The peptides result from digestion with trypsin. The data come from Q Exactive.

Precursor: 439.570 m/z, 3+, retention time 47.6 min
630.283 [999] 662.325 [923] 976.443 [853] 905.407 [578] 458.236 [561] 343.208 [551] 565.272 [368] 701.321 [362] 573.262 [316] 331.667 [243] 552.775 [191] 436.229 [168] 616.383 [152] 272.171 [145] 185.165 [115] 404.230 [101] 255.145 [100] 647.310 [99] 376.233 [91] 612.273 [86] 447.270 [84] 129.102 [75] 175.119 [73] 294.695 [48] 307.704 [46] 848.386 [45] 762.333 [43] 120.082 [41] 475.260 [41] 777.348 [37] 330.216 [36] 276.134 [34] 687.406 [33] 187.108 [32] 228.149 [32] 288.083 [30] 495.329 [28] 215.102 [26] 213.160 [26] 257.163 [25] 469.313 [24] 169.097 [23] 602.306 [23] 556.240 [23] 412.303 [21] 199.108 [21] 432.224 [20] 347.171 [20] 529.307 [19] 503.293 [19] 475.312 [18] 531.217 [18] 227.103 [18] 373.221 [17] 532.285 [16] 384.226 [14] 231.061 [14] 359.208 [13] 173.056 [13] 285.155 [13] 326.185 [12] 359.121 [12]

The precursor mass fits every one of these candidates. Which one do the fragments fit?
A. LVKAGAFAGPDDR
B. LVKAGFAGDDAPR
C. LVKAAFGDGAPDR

(B)
b and y ions matched to peaks: 11 for A, 15 for B and 9 for C.

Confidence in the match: very strong
Identified fragments: 120.082 is Imm-F | 169.097 is AP internal | 173.056 is GD internal | 175.119 is y1 | 185.165 is a2 | 213.160 is b2 | 231.061 is DD internal | 255.145 is y2-17 | 272.171 is y2 | 276.134 is AGF internal | 288.083 is GDD internal | 326.185 is y3-17 | 343.208 is y3 | 347.171 is AGFA internal | 359.121 is AGDD internal | 404.230 is KAGF internal | 458.236 is y4 | 469.313 is b5 | 552.775 is y11(2+) | 556.240 is y5-17 | 573.262 is y5 | 602.306 is y12(2+) | 612.273 is y6-18 | 616.383 is b6 | 630.283 is y6 | 701.321 is y7 | 848.386 is y8 | 905.407 is y9 | 976.443 is y10